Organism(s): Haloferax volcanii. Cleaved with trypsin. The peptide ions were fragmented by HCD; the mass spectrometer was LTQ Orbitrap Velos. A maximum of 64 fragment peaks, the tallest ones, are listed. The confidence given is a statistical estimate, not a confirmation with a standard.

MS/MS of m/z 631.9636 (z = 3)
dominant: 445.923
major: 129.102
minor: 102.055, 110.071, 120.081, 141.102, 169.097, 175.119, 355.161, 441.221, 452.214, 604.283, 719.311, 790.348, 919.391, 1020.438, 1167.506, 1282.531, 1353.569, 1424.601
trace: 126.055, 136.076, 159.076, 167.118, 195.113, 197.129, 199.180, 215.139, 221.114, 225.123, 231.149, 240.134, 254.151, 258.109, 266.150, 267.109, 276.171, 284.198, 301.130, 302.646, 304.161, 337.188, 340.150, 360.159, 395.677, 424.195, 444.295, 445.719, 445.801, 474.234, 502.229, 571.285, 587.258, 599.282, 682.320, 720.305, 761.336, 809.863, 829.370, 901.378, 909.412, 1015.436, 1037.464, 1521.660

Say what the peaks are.
102.06 (Imm-E), 110.07 (Imm-H), 120.08 (Imm-F), 136.08 (Imm-Y), 175.12 (y1), 221.11 (y3++), 240.13 (int(PAA)), 258.11 (int(AAD)), 266.15 (int(PPA)), 276.17 (b2), 302.65 (y4++), 304.16 (y2), 337.19 (int(PPAA)), 355.16 (int(PAAD)), 360.16 (y5++), 395.68 (y6++), 424.20 (y3-NH3), 441.22 (y3), 452.21 (int(PPAAD)), 502.23 (int(PAADF)), 587.26 (y4-NH3), 599.28 (int(PPAADF)), 604.28 (y4), 719.31 (y5), 761.34 (y13++), 790.35 (y6), 809.86 (y14++), 901.38 (y7-H2O), 919.39 (y7), 1020.44 (y8), 1167.51 (y9), 1282.53 (y10), 1353.57 (y11), 1424.60 (y12), 1521.66 (y13)

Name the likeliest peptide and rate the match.
FKPPAADFTEADYHER
ID confidence: 0.99

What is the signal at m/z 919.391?
The peak at m/z 919.391 belongs to y7, i.e. the last 7 residues (EADYHER), charge 1+.

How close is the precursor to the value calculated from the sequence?
Since the calculated m/z is 631.9637, the error works out to -0.2 ppm.

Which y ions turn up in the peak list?
y1, y2, y3, y4, y5, y6, y7, y8, y9, y10, y11, y12, y13 and y14.

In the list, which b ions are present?
b2.